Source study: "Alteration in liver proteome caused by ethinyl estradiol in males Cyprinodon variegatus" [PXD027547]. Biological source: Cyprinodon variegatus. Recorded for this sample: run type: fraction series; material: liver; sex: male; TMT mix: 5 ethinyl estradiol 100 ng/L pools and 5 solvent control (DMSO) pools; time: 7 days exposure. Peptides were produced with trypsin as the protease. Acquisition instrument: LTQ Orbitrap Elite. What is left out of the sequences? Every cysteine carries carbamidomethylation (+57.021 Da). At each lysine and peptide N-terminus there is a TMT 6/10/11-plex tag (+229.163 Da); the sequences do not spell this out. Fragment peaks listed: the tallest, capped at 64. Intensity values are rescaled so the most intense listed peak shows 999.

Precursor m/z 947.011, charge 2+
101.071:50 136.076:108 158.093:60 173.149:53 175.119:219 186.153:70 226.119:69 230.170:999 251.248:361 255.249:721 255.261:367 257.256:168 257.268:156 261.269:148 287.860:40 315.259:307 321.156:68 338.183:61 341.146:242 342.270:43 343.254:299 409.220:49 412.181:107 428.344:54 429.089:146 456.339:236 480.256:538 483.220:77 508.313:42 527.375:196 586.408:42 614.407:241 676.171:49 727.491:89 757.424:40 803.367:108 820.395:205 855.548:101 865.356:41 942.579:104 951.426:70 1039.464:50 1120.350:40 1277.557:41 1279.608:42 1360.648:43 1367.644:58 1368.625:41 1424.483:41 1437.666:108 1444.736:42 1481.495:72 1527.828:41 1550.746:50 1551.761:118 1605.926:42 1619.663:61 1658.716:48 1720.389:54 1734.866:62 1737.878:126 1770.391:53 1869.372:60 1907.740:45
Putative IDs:
- ILASLQSMPQDAAYR, probability 99%
Monoisotopic mass: 1892.0029 Da
Explained intensity: 56%
Backbone bonds with an ion: 12 of 14
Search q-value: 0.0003
Protein: NADH dehydrogenase [ubiquinone] 1 alpha subcomplex subunit 5 (A0A3Q2D9L7)
Residues: 31-45
Organism: Cyprinodon variegatus
Observed mass: 1892.007 Da
Order taken from the database: P9-D11
Peaks accounted for: immonium Q (101.071), immonium Y (136.076), y1-17 (158.093), y1 (175.119), tag ion (230.170), a1 (315.259), y2-17 (321.156), y2 (338.183), int PQD (341.146), b1 (343.254), y3 (409.220), int PQDA (412.181), a2 (428.344), b2 (456.339), y4 (480.256), int PQDAA (483.220), b3 (527.375), a4 (586.408), b4 (614.407), b5 (727.491), y7-17 (803.367), y7 (820.395), b6 (855.548), b7 (942.579), y8 (951.426), y11 (1279.608), y13 (1437.666)